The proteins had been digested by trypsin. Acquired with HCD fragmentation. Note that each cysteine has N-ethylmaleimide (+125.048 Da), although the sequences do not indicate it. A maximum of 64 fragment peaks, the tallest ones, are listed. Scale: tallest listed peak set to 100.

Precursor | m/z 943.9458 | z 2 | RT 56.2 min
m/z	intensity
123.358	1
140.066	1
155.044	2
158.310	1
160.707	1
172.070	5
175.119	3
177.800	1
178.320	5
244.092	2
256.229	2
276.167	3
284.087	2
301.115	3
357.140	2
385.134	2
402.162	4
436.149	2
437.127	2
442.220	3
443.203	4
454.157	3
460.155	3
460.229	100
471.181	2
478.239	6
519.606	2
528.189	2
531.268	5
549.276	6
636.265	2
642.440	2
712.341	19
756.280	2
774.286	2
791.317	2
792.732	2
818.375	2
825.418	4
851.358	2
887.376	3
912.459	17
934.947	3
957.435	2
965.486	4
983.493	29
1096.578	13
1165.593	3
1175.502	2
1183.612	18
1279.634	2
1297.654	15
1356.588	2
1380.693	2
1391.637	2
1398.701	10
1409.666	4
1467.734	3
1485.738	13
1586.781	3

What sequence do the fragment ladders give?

At charge 2+, a precursor m/z of 943.9458 gives a neutral mass of 1885.877 Da.

y ions: C-terminus first, starting mass water plus a proton (19.018):
y1 175.119: +156.101 = R
y2 276.167: +101.048 = T
y? 478.239: +202.072 = a gap that could be A + M, or D + S
y? 549.276: +71.037 = A
y? 712.341: +163.065 = Y
y? 825.418: +113.077 = L/I
y? 912.459: +87.041 = S
y? 983.493: +71.034 = A
y? 1096.578: +113.085 = L/I
y? 1183.612: +87.034 = S
y? 1297.654: +114.042 = N
y? 1398.701: +101.047 = T
y? 1485.738: +87.037 = S
y? 1586.781: +101.043 = T
Delta mass, final y ion to intact peptide (MH+): 300.10 = a gap that could be H + Y, or N + W

Start at 1.007 (a proton) and follow the b series from the N-terminus:
b2 172.070: +171.063 = a gap that could be G + N
b3 301.115: +129.045 = E
b4 402.162: +101.047 = T
b? 791.317: +389.155 = residues left unassigned
b? 1409.666: +618.349 = residues left unassigned
From the last b ion up to MH+ less water: 459.21 = residues left unassigned

Together the steps give <gap 171.063>ETSTNSLASLYA<gap 202.072>TR, with each open stretch written as its mass. Any L could be I.

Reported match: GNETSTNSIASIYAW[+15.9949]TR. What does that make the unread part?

- GN: calculated 171.064, observed 171.063
- W[+15.9949]: calculated 202.074, observed 202.072
Calculated mass 1885.881 Da; observed 1885.877 Da.

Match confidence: probable, 90%
Fragment ions:
460.23: y3-H2O
983.49: y8
712.34: y5
1183.61: y10
912.46: y7
1297.65: y11
1485.74: y13
1096.58: y9
1398.70: y12
478.24: y3
549.28: y4
531.27: y4-H2O
172.07: b2
965.49: y8-H2O
825.42: y6
402.16: b4
1409.67: b14
301.12: b3
175.12: y1
1165.59: y10-H2O
1467.73: y13-H2O
1586.78: y14
887.38: b9-NH3
934.95: precursor-H2O^2
276.17: y2
1391.64: b14-H2O
155.04: b2-NH3
1279.63: y11-H2O
1380.69: y12-H2O
284.09: b3-NH3
244.09: int. NE
385.13: b4-NH3
957.44: b10-H2O
471.18: b5-H2O
791.32: b8
774.29: b8-NH3